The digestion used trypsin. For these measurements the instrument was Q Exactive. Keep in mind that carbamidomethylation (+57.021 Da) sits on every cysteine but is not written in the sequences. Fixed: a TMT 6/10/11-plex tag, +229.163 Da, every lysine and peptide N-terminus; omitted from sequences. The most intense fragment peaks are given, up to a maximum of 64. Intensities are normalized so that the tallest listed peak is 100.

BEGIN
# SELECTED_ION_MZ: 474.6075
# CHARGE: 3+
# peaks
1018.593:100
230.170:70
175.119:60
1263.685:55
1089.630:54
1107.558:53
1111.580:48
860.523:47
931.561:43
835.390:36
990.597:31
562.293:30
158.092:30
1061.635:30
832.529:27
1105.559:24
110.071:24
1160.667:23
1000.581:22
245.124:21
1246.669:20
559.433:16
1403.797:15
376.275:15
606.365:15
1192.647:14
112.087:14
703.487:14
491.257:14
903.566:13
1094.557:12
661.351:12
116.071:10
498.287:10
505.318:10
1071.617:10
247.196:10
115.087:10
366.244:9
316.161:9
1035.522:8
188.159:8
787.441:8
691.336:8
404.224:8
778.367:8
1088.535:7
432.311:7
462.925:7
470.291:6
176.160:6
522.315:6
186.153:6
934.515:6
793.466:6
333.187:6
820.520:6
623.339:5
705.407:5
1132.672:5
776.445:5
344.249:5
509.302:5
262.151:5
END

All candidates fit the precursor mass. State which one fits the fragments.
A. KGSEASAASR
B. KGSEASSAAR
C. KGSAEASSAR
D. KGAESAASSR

A - KGSEASAASR.

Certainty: 0.99
Assignments: y1 (175.119), y2 (262.151), y3 (333.187), y4 (404.224), y5 (491.257), y6 (562.293), y7 (691.336), y8 (778.367), y9 (835.390), b3^2+ (366.244), b4 (860.523), b5 (931.561), b6 (1018.593), b7 (1089.630), b8 (1160.667), y1-NH3 (158.092), y2-NH3 (245.124), y3-NH3 (316.161), b6-H2O (1000.581), b7-H2O (1071.617), a1 (559.433), a3 (703.487), a4 (832.529), a5 (903.566), a6 (990.597), a7 (1061.635), a8 (1132.672), immonium R-NH3 (112.087), cleaved tag (230.170)